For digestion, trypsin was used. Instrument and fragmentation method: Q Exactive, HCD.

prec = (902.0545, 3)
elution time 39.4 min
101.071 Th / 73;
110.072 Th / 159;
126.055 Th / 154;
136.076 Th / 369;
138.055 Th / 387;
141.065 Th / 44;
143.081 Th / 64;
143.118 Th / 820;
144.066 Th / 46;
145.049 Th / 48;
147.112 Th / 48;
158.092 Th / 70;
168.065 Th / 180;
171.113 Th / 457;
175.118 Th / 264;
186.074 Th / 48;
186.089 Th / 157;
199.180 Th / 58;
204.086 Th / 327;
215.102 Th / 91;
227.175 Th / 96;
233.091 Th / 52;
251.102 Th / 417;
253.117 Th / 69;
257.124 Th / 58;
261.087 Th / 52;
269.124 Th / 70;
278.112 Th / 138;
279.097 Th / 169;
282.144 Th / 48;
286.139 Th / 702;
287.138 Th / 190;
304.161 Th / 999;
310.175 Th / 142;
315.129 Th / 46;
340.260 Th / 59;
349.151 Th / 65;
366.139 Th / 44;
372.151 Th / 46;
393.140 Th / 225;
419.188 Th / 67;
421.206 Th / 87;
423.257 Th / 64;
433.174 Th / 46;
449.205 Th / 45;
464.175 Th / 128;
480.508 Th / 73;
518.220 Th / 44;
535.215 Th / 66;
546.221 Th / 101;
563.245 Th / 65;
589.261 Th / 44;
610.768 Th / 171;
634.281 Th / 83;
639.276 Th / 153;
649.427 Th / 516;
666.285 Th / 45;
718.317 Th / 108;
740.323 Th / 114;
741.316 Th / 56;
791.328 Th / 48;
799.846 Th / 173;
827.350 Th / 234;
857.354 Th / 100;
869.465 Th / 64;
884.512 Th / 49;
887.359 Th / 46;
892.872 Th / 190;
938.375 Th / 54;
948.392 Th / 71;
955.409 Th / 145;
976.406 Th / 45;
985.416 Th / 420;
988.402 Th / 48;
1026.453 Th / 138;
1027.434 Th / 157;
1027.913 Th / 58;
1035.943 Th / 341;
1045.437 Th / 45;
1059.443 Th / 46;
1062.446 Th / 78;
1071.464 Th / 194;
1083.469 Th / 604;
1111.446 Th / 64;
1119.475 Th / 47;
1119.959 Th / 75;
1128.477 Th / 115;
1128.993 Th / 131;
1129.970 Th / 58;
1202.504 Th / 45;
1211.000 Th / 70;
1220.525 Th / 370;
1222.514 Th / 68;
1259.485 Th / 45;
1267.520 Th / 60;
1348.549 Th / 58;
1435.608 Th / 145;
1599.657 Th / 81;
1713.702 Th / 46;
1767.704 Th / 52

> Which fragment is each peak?
immonium Q at 101.071 | immonium H at 110.072 | immonium Y at 136.076 | a2 at 143.118 | y1-NH3 at 158.092 | b2 at 171.113 | y1 at 175.118 | internal NA at 186.089 | internal VD at 215.102 | internal YS-H2O at 233.091 | internal YS at 251.102 | internal GQA at 257.124 | internal YN at 278.112 | internal DY at 279.097 | b3 at 286.139 | y2-NH3 at 287.138 | y2 at 304.161 | internal QAD at 315.129 | internal YNA at 349.151 | internal GQAD at 372.151 | internal DYN at 393.140 | y3 at 419.188 | a4 at 421.206 | b4 at 449.205 | internal DYNA at 464.175 | b5-NH3 at 546.221 | b5 at 563.245 | y11 2+ at 610.768 | b6 at 634.281 | y5 at 639.276 | y12-NH3 2+ at 666.285 | y13 2+ at 718.317 | y6 at 740.323 | y14-NH3 2+ at 791.328 | y14 2+ at 799.846 | y7 at 827.350 | y15 2+ at 857.354 | y16 2+ at 892.872 | y8-NH3 at 938.375 | y17-NH3 2+ at 948.392 | y8 at 955.409 | y18-H2O 2+ at 976.406 | y18 2+ at 985.416 | y9 at 1026.453 | y19-NH3 2+ at 1027.434 | y19 2+ at 1035.943 | y20-H2O 2+ at 1062.446 | y20 2+ at 1071.464 | y10 at 1083.469 | y21-H2O 2+ at 1119.475 | y21-NH3 2+ at 1119.959 | y21 2+ at 1128.477 | y11-H2O at 1202.504 | y11 at 1220.525 | y23 2+ at 1267.520 | y13 at 1435.608 | y15 at 1713.702 | y16-NH3 at 1767.704

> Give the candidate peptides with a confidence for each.
AVDYNATGQADYSQHGAQSTGYDER (99%)

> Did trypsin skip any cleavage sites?
Missed cleavages: none.